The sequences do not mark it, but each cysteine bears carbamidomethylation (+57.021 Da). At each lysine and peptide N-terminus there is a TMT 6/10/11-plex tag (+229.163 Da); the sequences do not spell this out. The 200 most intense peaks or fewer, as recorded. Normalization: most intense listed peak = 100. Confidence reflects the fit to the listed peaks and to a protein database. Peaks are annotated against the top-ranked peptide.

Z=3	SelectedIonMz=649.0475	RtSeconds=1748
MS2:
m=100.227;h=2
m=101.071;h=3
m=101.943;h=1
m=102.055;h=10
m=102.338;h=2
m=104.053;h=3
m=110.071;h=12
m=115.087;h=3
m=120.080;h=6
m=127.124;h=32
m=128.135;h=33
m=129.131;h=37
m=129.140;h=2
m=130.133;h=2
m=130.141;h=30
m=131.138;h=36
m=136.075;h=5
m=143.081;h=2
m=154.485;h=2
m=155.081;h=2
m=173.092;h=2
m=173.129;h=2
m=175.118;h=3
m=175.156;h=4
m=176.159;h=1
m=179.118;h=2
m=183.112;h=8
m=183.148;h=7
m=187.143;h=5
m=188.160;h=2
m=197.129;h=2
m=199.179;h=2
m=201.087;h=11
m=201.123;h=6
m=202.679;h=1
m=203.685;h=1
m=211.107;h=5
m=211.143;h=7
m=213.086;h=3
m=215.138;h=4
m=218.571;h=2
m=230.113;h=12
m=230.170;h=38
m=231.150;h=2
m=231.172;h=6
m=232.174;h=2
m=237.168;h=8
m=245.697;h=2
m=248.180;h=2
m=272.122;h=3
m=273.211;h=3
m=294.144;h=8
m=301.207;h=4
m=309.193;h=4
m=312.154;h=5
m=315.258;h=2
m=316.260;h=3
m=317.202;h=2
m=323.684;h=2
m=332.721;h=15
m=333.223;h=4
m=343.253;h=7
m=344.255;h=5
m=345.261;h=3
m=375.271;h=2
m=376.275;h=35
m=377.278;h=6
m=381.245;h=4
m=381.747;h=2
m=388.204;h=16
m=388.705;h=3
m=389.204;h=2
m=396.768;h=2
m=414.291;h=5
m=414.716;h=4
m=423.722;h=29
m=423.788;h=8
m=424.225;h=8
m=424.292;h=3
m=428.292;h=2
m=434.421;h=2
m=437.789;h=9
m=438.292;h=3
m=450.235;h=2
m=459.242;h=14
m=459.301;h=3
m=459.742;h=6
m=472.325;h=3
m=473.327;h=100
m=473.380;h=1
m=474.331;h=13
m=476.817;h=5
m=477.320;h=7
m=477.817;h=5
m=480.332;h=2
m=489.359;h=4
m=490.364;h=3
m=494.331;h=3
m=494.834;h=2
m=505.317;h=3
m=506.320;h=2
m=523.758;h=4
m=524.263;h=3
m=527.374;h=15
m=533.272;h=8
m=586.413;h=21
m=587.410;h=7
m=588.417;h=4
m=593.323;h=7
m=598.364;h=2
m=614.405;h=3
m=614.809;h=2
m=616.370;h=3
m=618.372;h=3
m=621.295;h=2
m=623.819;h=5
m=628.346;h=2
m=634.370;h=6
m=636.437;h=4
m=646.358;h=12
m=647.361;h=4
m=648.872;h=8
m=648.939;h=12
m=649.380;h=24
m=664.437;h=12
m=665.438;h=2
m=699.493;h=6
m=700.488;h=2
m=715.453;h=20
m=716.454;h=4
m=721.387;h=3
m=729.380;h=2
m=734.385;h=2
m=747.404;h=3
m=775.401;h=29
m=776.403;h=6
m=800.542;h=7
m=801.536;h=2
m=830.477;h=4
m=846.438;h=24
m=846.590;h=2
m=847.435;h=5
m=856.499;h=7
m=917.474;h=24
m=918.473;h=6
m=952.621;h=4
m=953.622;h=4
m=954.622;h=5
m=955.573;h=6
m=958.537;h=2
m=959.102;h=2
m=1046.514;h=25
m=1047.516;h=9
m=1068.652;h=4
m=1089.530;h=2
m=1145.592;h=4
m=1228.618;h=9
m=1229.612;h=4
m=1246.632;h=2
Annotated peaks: 102.055: imm. E | 127.124: reporter | 128.135: reporter | 129.131: reporter | 129.140: reporter | 130.133: reporter | 130.141: reporter | 131.138: reporter | 230.170: intact tag | 231.172: intact tag isotope | 232.174: intact tag 2nd isotope | 237.168: y2++ | 272.122: int EAA | 317.202: a1+ | 376.275: y1+ | 377.278: y1+ isotope | 473.327: y2+ | 474.331: y2+ isotope | 533.272: b3+ | 586.413: y3+ | 628.346: b4-H2O+ | 646.358: b4+ | 647.361: b4+ isotope | 699.493: y4+ | 747.404: a5+ | 775.401: b5+ | 776.403: b5+ isotope | 800.542: y5+ | 846.438: b6+ | 847.435: b6+ isotope | 917.474: b7+ | 918.473: b7+ isotope | 1046.514: b8+ | 1047.516: b8+ isotope | 1145.592: b9+ | 1228.618: b10-H2O+ | 1229.612: b10-H2O+ isotope | 1246.632: b10+
Likeliest peptide: DSTIEAAEVTILPK (very strong)
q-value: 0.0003

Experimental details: Source organism: Gallus gallus. Sample conditions: strain: specific-pathogen-free chicken; material: bursa of Fabricius; fraction: 8. Proteins were proteolysed with trypsin. Acquisition details: instrument Q Exactive Plus, fragmentation HCD.